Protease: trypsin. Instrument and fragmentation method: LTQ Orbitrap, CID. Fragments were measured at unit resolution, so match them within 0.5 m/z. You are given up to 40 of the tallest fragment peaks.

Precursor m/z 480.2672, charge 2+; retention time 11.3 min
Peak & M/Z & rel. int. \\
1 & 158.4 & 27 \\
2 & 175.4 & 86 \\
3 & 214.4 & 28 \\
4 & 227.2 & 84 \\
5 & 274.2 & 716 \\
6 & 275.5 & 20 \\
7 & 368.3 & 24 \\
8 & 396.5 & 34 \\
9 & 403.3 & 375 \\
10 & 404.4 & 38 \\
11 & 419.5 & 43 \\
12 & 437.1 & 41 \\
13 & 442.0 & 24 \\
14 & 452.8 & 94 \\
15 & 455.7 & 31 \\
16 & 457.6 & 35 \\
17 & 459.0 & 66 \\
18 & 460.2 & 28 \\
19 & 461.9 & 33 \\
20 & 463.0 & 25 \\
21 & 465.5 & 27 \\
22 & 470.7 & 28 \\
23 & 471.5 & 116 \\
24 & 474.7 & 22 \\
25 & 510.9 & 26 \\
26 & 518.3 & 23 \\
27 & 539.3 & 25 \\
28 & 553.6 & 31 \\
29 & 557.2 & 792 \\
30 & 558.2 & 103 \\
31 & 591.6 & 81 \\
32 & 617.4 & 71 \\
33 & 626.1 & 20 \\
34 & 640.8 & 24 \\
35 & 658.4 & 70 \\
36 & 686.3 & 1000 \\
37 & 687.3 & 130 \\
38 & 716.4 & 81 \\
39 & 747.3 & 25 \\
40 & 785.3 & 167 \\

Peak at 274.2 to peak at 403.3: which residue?
The gap comes to 129.1. The residue that fits is glutamate (E), residue mass 129.0.

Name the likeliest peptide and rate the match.
#1 SRVVDEVR, 99%

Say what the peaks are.
175.4,y1
227.2,b2-NH3
274.2,y2
403.3,y3
404.4,y3+i
471.5,parent-H2O(2+)
518.3,y4
539.3,b5-H2O
557.2,b5
558.2,b5+i
617.4,y5
658.4,a6
686.3,b6
687.3,b6+i
716.4,y6
785.3,b7

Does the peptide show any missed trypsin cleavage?
Missed after R2; count 1.

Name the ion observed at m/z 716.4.
That's y6 at m/z 716.4, in other words the last 6 residues (VVDEVR), charge 1+.

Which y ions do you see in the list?
y1, y2, y3, y4, y5 and y6.

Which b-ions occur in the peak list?
b5, b6 and b7.